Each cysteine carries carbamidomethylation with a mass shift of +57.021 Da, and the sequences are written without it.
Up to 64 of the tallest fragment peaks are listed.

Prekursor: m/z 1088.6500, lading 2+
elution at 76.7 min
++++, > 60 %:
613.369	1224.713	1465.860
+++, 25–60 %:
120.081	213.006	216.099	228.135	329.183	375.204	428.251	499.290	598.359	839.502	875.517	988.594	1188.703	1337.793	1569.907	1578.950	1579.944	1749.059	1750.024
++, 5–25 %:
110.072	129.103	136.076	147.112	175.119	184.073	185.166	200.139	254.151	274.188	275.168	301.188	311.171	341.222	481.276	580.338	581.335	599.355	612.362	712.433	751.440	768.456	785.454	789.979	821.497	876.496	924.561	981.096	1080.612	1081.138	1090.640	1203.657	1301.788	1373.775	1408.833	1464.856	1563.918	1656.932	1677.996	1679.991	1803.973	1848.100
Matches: {"NTLVAVLGALHVLYVPLEVR": "very high"}
Mods: none | Molecular formula: C102H170N26O26 | Backbone bonds with an ion: 15 of 19 | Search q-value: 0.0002 | Source protein: Uncharacterized protein LOC767682 (sb:cb283, Q08CQ0) | Species: Danio rerio
Assignments:
* 110.072 = imm. H
* 136.076 = imm. Y
* 175.119 = y1
* 216.099 = b2
* 274.188 = y2
* 301.188 = a3
* 311.171 = b3-H2O
* 329.183 = b3
* 341.222 = int AVLG
* 428.251 = b4
* 481.276 = b5-H2O
* 499.290 = b5
* 580.338 = b6-H2O
* 581.335 = b6-NH3
* 598.359 = b6
* 613.369 = y5
* 712.433 = y6
* 751.440 = b8-NH3
* 768.456 = b8
* 789.979 = y14^2+
* 821.497 = b9-H2O
* 839.502 = b9
* 924.561 = y17^2+
* 981.096 = y18^2+
* 988.594 = y8
* 1188.703 = b12
* 1224.713 = y10
* 1301.788 = b13
* 1337.793 = y11
* 1408.833 = y12
* 1464.856 = b14
* 1465.860 = y13
* 1563.918 = b15
* 1578.950 = y14
* 1579.944 = y14 M+1
* 1677.996 = y15
* 1749.059 = y16
* 1848.100 = y17

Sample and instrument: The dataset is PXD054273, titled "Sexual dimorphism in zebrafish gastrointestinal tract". Organism of origin: Danio rerio. Proteolysis: trypsin. Fragmentation: HCD; instrument: Q Exactive HF.